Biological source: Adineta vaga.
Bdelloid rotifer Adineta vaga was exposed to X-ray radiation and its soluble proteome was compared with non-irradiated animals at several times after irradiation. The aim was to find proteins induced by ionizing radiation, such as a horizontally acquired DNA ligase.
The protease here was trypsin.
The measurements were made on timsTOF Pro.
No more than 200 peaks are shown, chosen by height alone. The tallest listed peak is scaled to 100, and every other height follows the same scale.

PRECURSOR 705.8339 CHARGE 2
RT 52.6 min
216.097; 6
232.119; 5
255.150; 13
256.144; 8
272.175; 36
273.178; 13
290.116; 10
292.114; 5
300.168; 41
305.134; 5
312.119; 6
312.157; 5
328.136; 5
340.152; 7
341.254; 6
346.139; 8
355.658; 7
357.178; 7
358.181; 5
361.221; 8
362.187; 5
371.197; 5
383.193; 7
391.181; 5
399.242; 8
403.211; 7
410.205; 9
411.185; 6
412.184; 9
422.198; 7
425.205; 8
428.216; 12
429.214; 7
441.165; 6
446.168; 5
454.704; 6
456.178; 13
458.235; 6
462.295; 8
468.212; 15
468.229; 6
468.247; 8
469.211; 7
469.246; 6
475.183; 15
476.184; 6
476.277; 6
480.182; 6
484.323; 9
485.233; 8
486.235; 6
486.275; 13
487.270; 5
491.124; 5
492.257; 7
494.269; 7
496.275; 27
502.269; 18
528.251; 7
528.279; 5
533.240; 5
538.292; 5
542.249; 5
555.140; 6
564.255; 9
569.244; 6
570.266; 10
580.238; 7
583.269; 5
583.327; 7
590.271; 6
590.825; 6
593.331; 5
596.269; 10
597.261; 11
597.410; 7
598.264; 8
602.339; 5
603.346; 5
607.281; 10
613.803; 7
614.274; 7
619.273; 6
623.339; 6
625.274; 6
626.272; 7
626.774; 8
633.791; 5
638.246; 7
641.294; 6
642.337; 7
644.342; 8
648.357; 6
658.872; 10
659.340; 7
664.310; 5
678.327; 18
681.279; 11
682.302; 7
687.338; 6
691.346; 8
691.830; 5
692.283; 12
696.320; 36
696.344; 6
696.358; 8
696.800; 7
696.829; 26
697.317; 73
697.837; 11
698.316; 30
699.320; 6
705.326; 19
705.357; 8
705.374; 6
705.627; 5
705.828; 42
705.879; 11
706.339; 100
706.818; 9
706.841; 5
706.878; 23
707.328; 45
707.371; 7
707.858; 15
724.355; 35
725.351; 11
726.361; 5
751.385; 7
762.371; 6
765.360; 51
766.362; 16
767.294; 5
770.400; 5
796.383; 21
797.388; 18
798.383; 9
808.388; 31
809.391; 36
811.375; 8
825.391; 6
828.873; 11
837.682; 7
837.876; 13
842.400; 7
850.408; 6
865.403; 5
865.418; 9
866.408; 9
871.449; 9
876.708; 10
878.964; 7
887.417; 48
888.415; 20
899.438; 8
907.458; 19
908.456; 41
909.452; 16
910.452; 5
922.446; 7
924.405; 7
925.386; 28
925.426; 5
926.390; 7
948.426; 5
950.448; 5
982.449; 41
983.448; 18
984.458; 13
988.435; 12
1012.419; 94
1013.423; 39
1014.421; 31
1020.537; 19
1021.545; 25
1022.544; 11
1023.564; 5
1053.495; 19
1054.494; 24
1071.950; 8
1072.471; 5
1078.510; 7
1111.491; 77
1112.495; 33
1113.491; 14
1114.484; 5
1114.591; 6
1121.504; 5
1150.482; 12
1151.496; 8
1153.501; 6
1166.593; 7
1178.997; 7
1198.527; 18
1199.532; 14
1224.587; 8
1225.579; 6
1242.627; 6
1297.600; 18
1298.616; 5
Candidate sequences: {"WLVSC[+57.0215]SADMSVR": 0.99}
Elemental formula: C59H95N17O19S2 | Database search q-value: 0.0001 | Precursor neutral mass: 1409.653 Da | Order not fixed by the main ion series: S10-R12
Marked peaks: 1012.419 -> y_9+ | 1111.491 -> y_10+ | 697.317 -> prec-NH3++ | 765.360 -> y_7+ | 705.828 -> prec++ | 300.168 -> b_2+ | 1013.423 -> y_9+ M+1 | 272.175 -> a_2+ | 1112.495 -> y_10+ M+1 | 1014.421 -> y_9+ M+2 | 925.386 -> y_8+ | 678.327 -> y_6+ | 766.362 -> y_7+ M+1 | 1113.491 -> y_10+ M+2 | 486.275 -> b_4+ | 273.178 -> a_2+ M+1 | 607.281 -> y_5+ | 1224.587 -> y_11+ | 361.221 -> y_3+ | 399.242 -> b_3+ | 492.257 -> y_4+ | 926.390 -> y_8+ M+1 | 590.271 -> y_5-NH3+
Probable second peptide in the scan: TGMVLVC[+57.0215]GEITTK (2+), giving 290.116 -> b_3+ | 462.295 -> y_4+ | 502.269 -> b_5+ | 648.357 -> y_6+ | 808.388 -> y_7+ | 907.458 -> y_8+ | 1020.537 -> y_9+